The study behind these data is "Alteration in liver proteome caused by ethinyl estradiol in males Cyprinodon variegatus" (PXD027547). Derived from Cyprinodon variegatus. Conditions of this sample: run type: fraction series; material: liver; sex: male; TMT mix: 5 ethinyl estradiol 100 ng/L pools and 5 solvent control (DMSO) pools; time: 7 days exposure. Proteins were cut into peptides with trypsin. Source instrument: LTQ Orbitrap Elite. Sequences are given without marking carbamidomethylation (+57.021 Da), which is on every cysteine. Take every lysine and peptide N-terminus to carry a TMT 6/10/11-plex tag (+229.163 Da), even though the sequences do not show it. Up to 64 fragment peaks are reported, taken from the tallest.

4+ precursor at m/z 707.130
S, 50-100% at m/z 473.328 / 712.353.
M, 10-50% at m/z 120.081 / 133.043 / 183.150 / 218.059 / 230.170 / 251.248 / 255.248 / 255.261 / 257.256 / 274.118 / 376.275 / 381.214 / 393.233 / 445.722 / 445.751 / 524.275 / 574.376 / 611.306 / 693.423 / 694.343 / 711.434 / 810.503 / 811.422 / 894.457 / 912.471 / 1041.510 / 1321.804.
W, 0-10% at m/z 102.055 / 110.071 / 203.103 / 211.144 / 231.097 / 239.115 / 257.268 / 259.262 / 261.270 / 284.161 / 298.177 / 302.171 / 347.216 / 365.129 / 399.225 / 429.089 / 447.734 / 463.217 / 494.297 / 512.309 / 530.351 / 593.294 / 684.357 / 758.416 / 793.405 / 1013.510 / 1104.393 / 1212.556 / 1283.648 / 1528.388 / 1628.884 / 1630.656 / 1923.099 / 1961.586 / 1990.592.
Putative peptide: YMSTVTEFGCVPISTLVHTPK
Confidence in the match: confident
Elemental formula: C122[13C]8H207N27[15N]2O36S2
Calculated mass: 2824.4909 Da
Explained intensity: 74%
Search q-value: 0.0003
Measured neutral mass: 2824.491 Da
Order taken from the database: F8-V11, P12-L16
Interpreted peaks: 102.055 [immonium E] | 110.071 [immonium H] | 120.081 [immonium F] | 133.043 [immonium C(cam)] | 183.150 [int PI-CO] | 203.103 [int TE-CO] | 211.144 [int PI] | 218.059 [int GC] | 230.170 [whole tag] | 231.097 [int TE] | 239.115 [int HT] | 284.161 [int TVT-H2O] | 298.177 [int PIS] | 302.171 [int TVT] | 347.216 [y4-H2O++] | 365.129 [int FGC] | 376.275 [y1] | 393.233 [b1] | 399.225 [int PIST] | 473.328 [y2] | 512.309 [int PISTL] | 524.275 [b2] | 574.376 [y3] | 593.294 [b3-H2O] | 611.306 [b3] | 684.357 [a4] | 693.423 [y4-H2O] | 694.343 [b4-H2O] | 711.434 [y4] | 712.353 [b4] | 793.405 [b5-H2O] | 810.503 [y5] | 811.422 [b5] | 894.457 [b6-H2O] | 912.471 [b6] | 1013.510 [a7] | 1041.510 [b7] | 1321.804 [y10]